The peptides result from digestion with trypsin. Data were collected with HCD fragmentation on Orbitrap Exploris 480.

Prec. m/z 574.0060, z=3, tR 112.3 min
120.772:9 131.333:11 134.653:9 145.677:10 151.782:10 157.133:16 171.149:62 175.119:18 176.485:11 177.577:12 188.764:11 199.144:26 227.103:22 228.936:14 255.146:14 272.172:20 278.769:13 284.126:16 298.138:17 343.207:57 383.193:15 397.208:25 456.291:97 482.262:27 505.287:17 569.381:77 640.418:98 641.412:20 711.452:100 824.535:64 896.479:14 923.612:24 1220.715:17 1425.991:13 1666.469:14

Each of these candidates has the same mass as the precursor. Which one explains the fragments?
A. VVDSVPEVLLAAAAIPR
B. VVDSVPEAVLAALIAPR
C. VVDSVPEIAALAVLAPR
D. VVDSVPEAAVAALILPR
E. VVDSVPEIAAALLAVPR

(B)

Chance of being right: 99%
Assigned peaks:
711.452: y7
640.418: y6
456.291: y4
569.381: y5
824.535: y8
171.149: a2
343.207: y3
482.262: b5-H2O
199.144: b2
397.208: internal-VPEA
923.612: y9
227.103: internal-PE
272.172: y2
175.119: y1
298.138: internal-PEA
1220.715: y12
383.193: b4-H2O
896.479: b9
255.146: y2-NH3